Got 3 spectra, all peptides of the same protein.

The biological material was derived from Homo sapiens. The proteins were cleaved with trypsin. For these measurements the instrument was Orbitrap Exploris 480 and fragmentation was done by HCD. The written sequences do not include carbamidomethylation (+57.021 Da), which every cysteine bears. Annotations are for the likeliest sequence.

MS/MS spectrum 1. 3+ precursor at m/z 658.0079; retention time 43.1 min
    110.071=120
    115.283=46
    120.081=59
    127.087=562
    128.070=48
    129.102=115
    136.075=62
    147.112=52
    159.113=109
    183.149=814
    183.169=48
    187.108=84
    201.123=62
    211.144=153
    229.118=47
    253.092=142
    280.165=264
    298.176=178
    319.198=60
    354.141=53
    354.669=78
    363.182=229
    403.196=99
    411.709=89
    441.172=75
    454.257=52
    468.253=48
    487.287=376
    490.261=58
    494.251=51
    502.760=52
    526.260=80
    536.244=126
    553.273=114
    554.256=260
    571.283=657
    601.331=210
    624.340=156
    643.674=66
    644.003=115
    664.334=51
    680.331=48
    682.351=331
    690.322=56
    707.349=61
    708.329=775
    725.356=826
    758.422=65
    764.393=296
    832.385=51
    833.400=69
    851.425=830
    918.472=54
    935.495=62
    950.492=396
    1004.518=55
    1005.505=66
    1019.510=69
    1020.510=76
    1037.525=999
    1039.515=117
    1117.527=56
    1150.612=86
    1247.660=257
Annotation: 147.112 = y1, 319.198 = y3, 487.287 = y5, 601.331 = y6, 764.393 = y7, 851.425 = y8, 950.492 = y9, 1037.525 = y10, 1150.612 = y11, 1247.660 = y12, 624.340 = y12 2+, 253.092 = b2, 354.141 = b3, 441.172 = b4, 554.256 = b5, 725.356 = b6, 363.182 = b6 2+, 411.709 = b7 2+, 935.495 = b8, 468.253 = b8 2+, 129.102 = y1-H2O, 201.123 = y2-NH3, 187.108 = y4-NH3 2+, 1019.510 = y10-H2O, 536.244 = b5-H2O, 707.349 = b6-H2O, 708.329 = b6-NH3, 354.669 = b6-NH3 2+, 403.196 = b7-NH3 2+, 918.472 = b8-NH3, 1004.518 = b9-H2O, 1005.505 = b9-NH3, 502.760 = b9-H2O 2+, 526.260 = a5, 183.149 = internal PI-CO, 211.144 = internal PI, 280.165 = internal PIS-H2O, 298.176 = internal PIS, 110.071 = immonium H, 136.075 = immonium Y, 1020.510 = y10-H2O iso1
First choice: HDTSLK(carb)PISVSYNPATAK, probability 0.90

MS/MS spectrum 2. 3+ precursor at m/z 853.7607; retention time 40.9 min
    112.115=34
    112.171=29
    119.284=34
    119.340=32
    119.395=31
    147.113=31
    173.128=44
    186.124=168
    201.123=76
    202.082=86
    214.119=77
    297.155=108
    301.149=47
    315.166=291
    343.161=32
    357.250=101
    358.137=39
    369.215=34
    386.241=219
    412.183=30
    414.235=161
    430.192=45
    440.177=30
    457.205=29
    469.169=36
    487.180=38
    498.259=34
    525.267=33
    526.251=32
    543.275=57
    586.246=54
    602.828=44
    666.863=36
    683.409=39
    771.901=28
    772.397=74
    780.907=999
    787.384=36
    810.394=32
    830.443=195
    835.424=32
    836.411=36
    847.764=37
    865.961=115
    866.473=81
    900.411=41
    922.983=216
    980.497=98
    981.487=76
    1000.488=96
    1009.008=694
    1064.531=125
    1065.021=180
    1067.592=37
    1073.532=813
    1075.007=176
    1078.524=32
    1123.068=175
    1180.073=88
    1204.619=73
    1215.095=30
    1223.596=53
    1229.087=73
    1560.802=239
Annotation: 147.113 = y1, 357.250 = y3, 683.409 = y6, 1067.592 = y9, 602.828 = y10 2+, 666.863 = y11 2+, 1560.802 = y13, 780.907 = y13 2+, 830.443 = y14 2+, 865.961 = y15 2+, 922.983 = y16 2+, 980.497 = y17 2+, 1009.008 = y18 2+, 1073.532 = y19 2+, 1123.068 = y20 2+, 1180.073 = y21 2+, 1223.596 = y22 2+, 201.123 = b2, 315.166 = b3, 414.235 = b4, 543.275 = b5, 900.411 = b9, 771.901 = y13-H2O 2+, 772.397 = y13-NH3 2+, 1000.488 = y18-NH3 2+, 1064.531 = y19-H2O 2+, 1065.021 = y19-NH3 2+, 1215.095 = y22-NH3 2+, 297.155 = b3-H2O, 525.267 = b5-H2O, 526.251 = b5-NH3, 1078.524 = b11-H2O, 173.128 = a2, 386.241 = a4, 847.764 = parent-H2O 3+, 186.124 = internal NV-CO, 202.082 = internal SN, 214.119 = internal NV, 301.149 = internal SNV, 343.161 = internal NVE, 358.137 = internal GDNA, 430.192 = internal SNVE
First choice: LSNVEGDNAVPMQHNNRPTQPLK, probability 0.99

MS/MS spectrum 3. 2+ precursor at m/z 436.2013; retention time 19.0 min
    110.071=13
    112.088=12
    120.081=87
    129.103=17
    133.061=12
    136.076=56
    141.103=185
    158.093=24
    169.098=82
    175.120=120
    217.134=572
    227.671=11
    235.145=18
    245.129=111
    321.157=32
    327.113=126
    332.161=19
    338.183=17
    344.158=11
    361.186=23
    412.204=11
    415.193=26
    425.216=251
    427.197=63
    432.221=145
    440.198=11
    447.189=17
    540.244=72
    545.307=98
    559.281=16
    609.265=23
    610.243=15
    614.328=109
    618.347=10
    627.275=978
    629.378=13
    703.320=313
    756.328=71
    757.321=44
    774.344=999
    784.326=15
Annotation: 175.120 = y1, 338.183 = y2, 425.216 = y3, 540.244 = y4, 627.275 = y5, 774.344 = y6, 245.129 = b2, 332.161 = b3, 447.189 = b4, 158.093 = y1-NH3, 321.157 = y2-NH3, 609.265 = y5-H2O, 610.243 = y5-NH3, 756.328 = y6-H2O, 757.321 = y6-NH3, 217.134 = a2, 427.197 = parent-H2O 2+, 112.088 = immonium R-NH3, 120.081 = immonium F, 136.076 = immonium Y
First choice: PFSDSYR, probability 0.99

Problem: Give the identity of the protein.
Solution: Carbonic anhydrase 1 (CA1, P00915).

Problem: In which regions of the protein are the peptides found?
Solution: HDTSLKPISVSYNPATAK (41-58), PFSDSYR (84-90), LSNVEGDNAVPMQHNNRPTQPLK (231-253).

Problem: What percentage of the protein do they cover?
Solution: Covered: 48 of 261 residues = 18%.